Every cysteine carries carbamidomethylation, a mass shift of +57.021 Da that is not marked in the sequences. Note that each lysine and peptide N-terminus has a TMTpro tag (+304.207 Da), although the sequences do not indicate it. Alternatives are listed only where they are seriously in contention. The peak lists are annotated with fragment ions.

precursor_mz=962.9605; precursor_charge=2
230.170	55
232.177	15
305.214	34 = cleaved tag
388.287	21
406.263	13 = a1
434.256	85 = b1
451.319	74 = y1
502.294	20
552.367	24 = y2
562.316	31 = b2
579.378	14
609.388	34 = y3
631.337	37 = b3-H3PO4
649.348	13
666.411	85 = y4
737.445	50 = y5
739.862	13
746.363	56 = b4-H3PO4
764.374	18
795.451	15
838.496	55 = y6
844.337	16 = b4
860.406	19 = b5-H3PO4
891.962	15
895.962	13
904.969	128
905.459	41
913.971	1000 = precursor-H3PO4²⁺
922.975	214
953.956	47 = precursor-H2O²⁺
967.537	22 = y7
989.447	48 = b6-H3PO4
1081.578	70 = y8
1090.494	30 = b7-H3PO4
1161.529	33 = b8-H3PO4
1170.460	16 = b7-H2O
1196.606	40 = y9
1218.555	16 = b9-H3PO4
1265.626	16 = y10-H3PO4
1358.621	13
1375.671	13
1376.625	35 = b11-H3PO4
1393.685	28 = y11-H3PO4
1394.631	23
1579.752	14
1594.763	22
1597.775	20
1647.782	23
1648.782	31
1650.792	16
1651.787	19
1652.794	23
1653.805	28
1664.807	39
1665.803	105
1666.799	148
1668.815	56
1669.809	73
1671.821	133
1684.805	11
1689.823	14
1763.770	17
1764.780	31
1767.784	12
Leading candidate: EQS[Phospho]DNETAGGTK
P(correct): 99%
Mods: phosphorylation on S3
Chemical formula: C63[13C]14H128N17[15N]4O33P
Monoisotopic mass: 1923.9072 Da
Precursor error: -0.4 ppm
Explained intensity: 58%
Backbone bonds with an ion: 11 of 11
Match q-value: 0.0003
Neutral mass: 1923.906 Da
Residues the ladder does not order: none

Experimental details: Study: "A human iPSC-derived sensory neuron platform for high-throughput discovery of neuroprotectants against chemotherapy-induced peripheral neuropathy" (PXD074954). The biological source of the sample is Homo sapiens. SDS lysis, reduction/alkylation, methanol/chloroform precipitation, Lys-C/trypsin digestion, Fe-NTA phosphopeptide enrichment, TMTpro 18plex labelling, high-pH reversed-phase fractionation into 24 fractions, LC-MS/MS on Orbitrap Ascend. Recorded for this sample: run type: fraction series; extract: Fe-NTA phosphopeptide enrichment; fraction: 7. Protein cleavage by trypsin. Fragmentation: HCD; instrument: Orbitrap Ascend.